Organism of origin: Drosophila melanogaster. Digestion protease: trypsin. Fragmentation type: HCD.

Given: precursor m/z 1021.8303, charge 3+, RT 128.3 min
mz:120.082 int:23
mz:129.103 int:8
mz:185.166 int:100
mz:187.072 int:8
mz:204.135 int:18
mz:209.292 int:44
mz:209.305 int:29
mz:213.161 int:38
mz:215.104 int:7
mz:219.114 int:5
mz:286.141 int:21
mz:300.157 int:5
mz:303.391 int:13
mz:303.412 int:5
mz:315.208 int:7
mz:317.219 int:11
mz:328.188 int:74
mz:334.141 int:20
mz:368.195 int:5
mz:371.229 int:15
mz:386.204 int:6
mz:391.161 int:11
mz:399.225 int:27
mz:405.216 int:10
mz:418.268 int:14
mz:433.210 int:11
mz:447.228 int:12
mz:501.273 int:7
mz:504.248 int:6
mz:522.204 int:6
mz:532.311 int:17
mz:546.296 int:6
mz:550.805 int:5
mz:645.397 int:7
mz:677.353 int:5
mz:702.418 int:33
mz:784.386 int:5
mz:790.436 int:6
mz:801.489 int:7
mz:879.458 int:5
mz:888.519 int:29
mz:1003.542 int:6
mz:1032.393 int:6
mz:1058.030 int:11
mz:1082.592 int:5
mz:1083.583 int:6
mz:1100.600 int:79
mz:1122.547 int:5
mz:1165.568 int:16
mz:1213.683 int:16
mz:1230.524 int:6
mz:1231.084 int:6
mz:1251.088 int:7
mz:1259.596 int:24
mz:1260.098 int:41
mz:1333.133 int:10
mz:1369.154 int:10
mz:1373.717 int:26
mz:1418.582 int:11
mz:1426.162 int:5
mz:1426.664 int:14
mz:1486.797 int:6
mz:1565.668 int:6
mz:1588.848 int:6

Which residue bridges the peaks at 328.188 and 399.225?
Between the peaks lies a gap of 71.037, matching alanine (A), for which the residue mass is 71.037.

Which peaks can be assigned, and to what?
[(204.135, "y2 +GK"), (317.219, "y3 +I"), (418.268, "y4 +T"), (532.311, "y5 +N"), (645.397, "y6 +L"), (702.418, "y7 +G"), (801.489, "y8 +V"), (888.519, "y9 +S"), (1003.542, "y10 +D"), (1100.600, "y11 +P"), (550.805, "y11 2+"), (1213.683, "y12 +L"), (1373.717, "y13 +C[Carbamidomethyl]"), (1486.797, "y14 +I"), (1165.568, "y22 2+"), (1231.084, "y23 2+ +M"), (1259.596, "y24 2+ +G"), (1333.133, "y25 2+ +F"), (1426.162, "y27 2+ +DA"), (213.161, "b2 +IV"), (328.188, "b3 +D"), (399.225, "b4 +A"), (546.296, "b5 +F"), (129.103, "y1-H2O"), (1082.592, "y11-H2O"), (1083.583, "y11-NH3"), (1251.088, "y24-NH3 2+"), (185.166, "a2"), (371.229, "a4"), (187.072, "int. DA"), (215.104, "int. VD"), (219.114, "int. AF"), (286.141, "int. VDA"), (334.141, "int. DAF"), (386.204, "int. GLNT"), (391.161, "int. DAFG"), (433.210, "int. VDAF"), (120.082, "immonium F"), (1260.098, "y24 2+ isotope"), (1426.664, "y27 2+ isotope")]

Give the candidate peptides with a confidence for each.
IVDAFGMSETAGC[Carbamidomethyl]HTIC[Carbamidomethyl]LPDSVGLNTIGK
Probability: 0.99

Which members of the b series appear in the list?
b2, b3, b4 and b5.

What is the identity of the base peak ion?
m/z 185.166, ion a2, the first 2 residues (IV), charge 1+, minus CO.

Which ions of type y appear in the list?
y2, y3, y4, y5, y6, y7, y8, y9, y10, y11, y12, y13, y14, y22, y23, y24, y25 and y27.

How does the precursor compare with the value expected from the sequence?
Error in ppm: +5.9 (calculated m/z 1021.8243).